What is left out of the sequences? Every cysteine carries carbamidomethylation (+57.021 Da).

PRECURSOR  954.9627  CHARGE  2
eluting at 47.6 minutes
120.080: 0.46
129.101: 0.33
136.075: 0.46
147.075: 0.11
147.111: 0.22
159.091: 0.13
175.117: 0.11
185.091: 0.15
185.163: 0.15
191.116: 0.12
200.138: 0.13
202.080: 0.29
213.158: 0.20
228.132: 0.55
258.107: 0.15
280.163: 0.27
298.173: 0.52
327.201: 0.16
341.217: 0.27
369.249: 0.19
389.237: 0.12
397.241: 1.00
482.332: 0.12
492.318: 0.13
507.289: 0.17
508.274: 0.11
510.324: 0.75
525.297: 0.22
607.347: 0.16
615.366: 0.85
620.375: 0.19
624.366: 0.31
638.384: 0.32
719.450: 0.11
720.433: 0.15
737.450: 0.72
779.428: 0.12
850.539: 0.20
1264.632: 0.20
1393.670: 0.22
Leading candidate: NSSNLEENELNYLLEK
Match confidence: very likely, 90%
Not ruled out: none
Mods: none
Matched intensity: 18%
Bond coverage: 6 of 15
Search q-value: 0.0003
Precursor neutral mass: 1907.911 Da
Residues the ladder does not order: N1-S2, S3-L5, E7-L10, N11-L13, L14-E15
Explained peaks: 129.10: y1-H2O | 136.08: immonium Y | 147.11: y1 | 202.08: b2 | 389.24: y3 | 779.43: y6 | 1264.63: y10 | 1393.67: y11

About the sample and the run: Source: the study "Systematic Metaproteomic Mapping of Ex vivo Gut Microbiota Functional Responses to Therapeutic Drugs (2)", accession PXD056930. Sample details: organism: human gut metagenome; material: feces (ex vivo cultured gut microbiota). Digestion enzyme: trypsin. The instrument in this experiment was Orbitrap Exploris 480; ions were fragmented by HCD.